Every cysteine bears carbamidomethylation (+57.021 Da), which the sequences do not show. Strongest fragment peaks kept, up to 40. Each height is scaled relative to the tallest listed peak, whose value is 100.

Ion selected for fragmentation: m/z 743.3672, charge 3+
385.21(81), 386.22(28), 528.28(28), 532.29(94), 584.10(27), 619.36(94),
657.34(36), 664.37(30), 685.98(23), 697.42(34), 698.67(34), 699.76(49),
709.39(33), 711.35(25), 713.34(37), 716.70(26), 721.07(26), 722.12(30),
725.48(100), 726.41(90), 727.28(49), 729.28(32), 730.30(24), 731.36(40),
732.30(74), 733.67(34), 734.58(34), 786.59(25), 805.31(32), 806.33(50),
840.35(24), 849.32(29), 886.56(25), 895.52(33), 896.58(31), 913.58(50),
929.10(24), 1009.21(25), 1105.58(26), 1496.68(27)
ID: VDEIAEFTELGEYLSM[+15.9949]PLR (99%)
PTMs: oxidation on M16
Calculated mass: 2227.0719 Da
Matched intensity: 45%
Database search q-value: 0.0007
Taxon: Mycobacterium tuberculosis
Fragment annotation: y3 at 385.21; y3 isotope at 386.22; b5 at 528.28; y4 at 532.29; y5 at 619.36; b6 at 657.34; y12^2+ at 713.34; y6 at 732.30; y13^2+ at 786.59; b14^2+ at 805.31; b15-18^2+ or b15-17^2+ at 840.35; b15^2+ at 849.32; y15^2+ at 886.56; y7 at 895.52; b16-18^2+ at 913.58; b13 at 1496.68

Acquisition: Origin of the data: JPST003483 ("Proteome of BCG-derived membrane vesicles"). Origin (species): Mycobacterium tuberculosis variant bovis BCG. Sample conditions: strain: BCG; material: membrane vesicles; extract: SDS-PAGE in-gel tryptic digest. enzyme=trypsin. The instrument in this experiment was LTQ Orbitrap Velos Pro. Fragment m/z values are accurate only to about 0.5.